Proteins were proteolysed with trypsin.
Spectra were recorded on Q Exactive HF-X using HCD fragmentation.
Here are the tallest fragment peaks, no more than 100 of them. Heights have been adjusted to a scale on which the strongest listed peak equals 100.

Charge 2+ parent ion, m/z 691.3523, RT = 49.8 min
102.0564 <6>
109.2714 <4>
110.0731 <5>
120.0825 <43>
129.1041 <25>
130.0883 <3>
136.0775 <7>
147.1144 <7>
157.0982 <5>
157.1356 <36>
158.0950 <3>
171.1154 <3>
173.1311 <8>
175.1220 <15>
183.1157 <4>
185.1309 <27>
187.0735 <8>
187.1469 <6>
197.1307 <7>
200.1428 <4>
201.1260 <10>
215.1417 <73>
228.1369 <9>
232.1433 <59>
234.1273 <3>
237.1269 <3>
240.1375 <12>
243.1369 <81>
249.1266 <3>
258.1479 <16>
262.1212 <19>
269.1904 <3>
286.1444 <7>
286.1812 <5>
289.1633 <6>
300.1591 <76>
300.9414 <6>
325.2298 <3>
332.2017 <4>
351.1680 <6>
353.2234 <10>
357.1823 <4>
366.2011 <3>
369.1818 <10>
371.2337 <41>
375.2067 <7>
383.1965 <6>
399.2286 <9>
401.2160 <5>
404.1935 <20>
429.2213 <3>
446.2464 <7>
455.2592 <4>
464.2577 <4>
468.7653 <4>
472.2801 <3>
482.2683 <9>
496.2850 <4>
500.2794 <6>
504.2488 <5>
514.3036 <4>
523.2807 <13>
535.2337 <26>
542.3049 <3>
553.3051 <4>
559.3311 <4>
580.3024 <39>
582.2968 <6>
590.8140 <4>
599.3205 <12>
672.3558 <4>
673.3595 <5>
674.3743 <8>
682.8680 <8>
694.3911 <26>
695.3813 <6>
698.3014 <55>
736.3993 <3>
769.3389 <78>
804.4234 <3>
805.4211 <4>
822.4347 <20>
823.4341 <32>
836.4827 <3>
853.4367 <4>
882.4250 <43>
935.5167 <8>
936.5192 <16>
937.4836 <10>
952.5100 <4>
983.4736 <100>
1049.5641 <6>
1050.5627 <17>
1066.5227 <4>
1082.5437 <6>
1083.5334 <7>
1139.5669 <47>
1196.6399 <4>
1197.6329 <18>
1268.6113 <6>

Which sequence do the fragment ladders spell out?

Precursor record: m/z 691.3523 | charge 2+ | neutral mass 1380.690 Da.

The y ions, taken from the C-terminus, build up from water plus a proton (19.018):
y1 175.1220: +156.1042 = R
y2 232.1433: +57.0213 = G
y4 404.1935: +172.0502 = a gap (could be D + G, in either order)
y5 535.2337: +131.0402 = M
y6 698.3014: +163.0677 = Y
y7 769.3389: +71.0375 = A
y8 882.4250: +113.0861 = L/I
y9 983.4736: +101.0486 = T
y10 1082.5437: +99.0701 = V
y11 1139.5669: +57.0232 = G
y12 1268.6113: +129.0444 = E
Going from the last y ion to the whole peptide (MH+): 113.09 = L/I

From a start of one proton (1.007), the b ions read from the N-terminal end:
b2 243.1369: +242.1296 = a gap (could be E + L/I, or K + N, in either order)
b3 300.1591: +57.0222 = G
b4 399.2286: +99.0695 = V
b5 500.2794: +101.0508 = T

That gives LEGVTLAYM[172.0502 Da]GR; these steps do not settle the rest. I and L are not distinguished.

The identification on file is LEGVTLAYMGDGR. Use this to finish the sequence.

GD accounts for the 172.0502 gap (calc. 172.048).
Calculated mass 1380.671 Da; observed 1380.690 Da.

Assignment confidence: almost certain
Interpreted peaks: 175.12 [y1 +R], 232.14 [y2 +G], 404.19 [y4 +GD], 535.23 [y5 +M], 698.30 [y6 +Y], 769.34 [y7 +A], 882.43 [y8 +L], 983.47 [y9 +T], 1082.54 [y10 +V], 1139.57 [y11 +G], 1268.61 [y12 +E], 243.14 [b2 +LE], 300.16 [b3 +G], 399.23 [b4 +V], 500.28 [b5 +T], 158.10 [y1-NH3], 482.27 [b5-H2O], 215.14 [a2], 371.23 [a4], 472.28 [a5], 129.10 [int(GV-CO)], 157.10 [int(GV)], 173.13 [int(VT-CO)], 183.12 [int(VT-H2O)], 187.07 [int(EG)], 201.13 [int(VT)], 240.14 [int(GVT-H2O)], 258.15 [int(GVT)], 286.14 [int(EGV)], 286.18 [int(TLA)], 102.06 [imm. E], 136.08 [imm. Y]
Likely interfering peptide: AIFNLEIGPHNR/2 at m/z 690.88, with 185.13 [b2], 289.16 [y2], 332.20 [b3], 446.25 [b4], 523.28 [y4], 559.33 [b5], 580.30 [y5], 822.43 [y7], 935.52 [y8], 1049.56 [y9], 1196.64 [y10]